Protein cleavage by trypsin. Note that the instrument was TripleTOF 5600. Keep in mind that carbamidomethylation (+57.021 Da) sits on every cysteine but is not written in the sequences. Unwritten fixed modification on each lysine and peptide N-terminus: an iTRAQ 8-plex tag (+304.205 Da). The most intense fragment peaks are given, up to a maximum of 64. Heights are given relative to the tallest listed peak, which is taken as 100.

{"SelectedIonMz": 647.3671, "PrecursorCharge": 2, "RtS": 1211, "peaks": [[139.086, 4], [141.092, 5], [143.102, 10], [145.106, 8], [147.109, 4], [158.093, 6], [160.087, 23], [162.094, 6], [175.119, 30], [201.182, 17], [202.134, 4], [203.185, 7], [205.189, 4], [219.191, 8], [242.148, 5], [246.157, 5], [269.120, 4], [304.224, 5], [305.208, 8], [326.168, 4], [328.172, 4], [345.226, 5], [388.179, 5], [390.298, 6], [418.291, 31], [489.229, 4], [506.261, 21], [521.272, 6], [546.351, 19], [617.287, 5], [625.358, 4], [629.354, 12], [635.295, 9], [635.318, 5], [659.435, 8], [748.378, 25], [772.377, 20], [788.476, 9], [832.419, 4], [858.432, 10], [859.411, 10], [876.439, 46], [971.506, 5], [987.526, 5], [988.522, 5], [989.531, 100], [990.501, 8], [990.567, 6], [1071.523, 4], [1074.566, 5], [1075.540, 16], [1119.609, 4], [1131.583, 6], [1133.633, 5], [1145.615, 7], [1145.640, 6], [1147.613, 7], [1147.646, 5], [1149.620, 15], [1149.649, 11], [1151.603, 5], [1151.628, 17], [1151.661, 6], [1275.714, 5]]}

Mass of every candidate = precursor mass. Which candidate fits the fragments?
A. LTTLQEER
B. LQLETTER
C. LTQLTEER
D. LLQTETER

Answer: B
b and y ions matched to peaks: 5 for A, 11 for B, 5 for C and 7 for D.

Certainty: very strong, 99%
Explained peaks: y1-17 at 158.093, y1 at 175.119, whole tag at 305.208, y3-17 at 388.179, a1 at 390.298, b1 at 418.291, y4-17 at 489.229, y4 at 506.261, b2 at 546.351, y5-18 at 617.287, y5 at 635.295, b3 at 659.435, y6 at 748.378, b4 at 788.476, y7-18 at 858.432, y7-17 at 859.411, y7 at 876.439, b6 at 990.567, b7 at 1119.609